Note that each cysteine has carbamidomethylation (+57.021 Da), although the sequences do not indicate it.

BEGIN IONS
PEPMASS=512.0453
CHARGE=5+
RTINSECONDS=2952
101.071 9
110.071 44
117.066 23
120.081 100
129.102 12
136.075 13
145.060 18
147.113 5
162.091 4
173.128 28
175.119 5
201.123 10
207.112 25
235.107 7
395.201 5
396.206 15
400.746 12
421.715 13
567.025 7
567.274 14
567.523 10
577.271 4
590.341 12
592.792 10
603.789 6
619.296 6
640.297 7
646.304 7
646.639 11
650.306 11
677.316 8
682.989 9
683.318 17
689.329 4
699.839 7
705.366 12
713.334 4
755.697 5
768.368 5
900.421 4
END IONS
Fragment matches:
147.113: y1
590.341: y4
705.366: y5
421.715: y6(2+)
592.792: y9(2+)
650.306: y10(2+)
699.839: y11(2+)
768.368: y12(2+)
900.421: y14(2+)
646.304: y15(3+)
755.697: y18(3+)
145.060: b2
129.102: y1-H2O
117.066: a2
173.128: internal SI-CO
201.123: internal SI
207.112: internal SF-CO
235.107: internal SF
101.071: imm. Q
110.071: imm. H
120.081: imm. F
136.075: imm. Y
646.639: y15(3+) isotope
First choice: GSFSIQHTYHVDINDHDWTRK
ID confidence: 0.99
PTMs: none
Formula: C113H162N34O35
Monoisotopic mass: 2555.1942 Da
Share of listed intensity explained: 74%
Backbone bonds with an ion: 12 of 20
Source protein: Semenogelin-2 (SEMG2, Q02383)
Position in protein: 61-81
Protein's organism: Homo sapiens
Observed mass: 2555.190 Da
Stretches of unproven order: G1-S2, S4-Q6, T8-Y9, I13-D15, W18-R20

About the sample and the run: The specimen is from Homo sapiens. The sample: material: ejaculated spermatozoa. Proteins were cut into peptides with trypsin. The fragments were produced by HCD.